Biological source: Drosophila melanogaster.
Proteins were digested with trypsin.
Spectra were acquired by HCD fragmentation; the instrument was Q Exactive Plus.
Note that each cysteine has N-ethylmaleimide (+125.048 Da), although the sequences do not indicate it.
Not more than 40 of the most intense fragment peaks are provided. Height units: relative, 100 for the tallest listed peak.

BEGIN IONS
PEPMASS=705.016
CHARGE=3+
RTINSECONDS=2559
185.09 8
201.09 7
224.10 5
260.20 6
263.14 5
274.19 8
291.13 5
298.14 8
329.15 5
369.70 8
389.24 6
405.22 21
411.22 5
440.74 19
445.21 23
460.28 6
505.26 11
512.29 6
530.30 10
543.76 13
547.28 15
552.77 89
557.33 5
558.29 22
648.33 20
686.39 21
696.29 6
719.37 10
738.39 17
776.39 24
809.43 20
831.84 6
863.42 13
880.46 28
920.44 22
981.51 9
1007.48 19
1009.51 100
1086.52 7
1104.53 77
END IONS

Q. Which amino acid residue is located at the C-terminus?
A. R (arginine).

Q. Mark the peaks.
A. 274.19 y2 +VR, 547.28 y5 +GSE, 648.33 y6 +T, 719.37 y7 +A, 776.39 y8 +G, 863.42 y9 +S, 920.44 y10 +G, 1007.48 y11 +S, 1104.53 y12 +P, 552.77 y12(2+), 512.29 b5, 738.39 b7 +PE, 369.70 b7(2+), 809.43 b8 +A, 405.22 b8(2+), 880.46 b9 +A, 440.74 b9(2+), 1009.51 b10 +E, 505.26 b10(2+), 1086.52 y12-18, 543.76 y12-18(2+), 981.51 a10, 185.09 int(PS), 201.09 int(EA), 298.14 int(PEA), 329.15 int(PSGS)

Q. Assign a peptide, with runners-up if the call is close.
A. {"AGLRNPEAAEPSGSGATGSEVR": "99%"}

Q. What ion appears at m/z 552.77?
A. The peak at m/z 552.77 belongs to y12(2+), i.e. the last 12 residues (PSGSGATGSEVR), charge 2+.

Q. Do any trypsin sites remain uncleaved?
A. missed=1; after R4.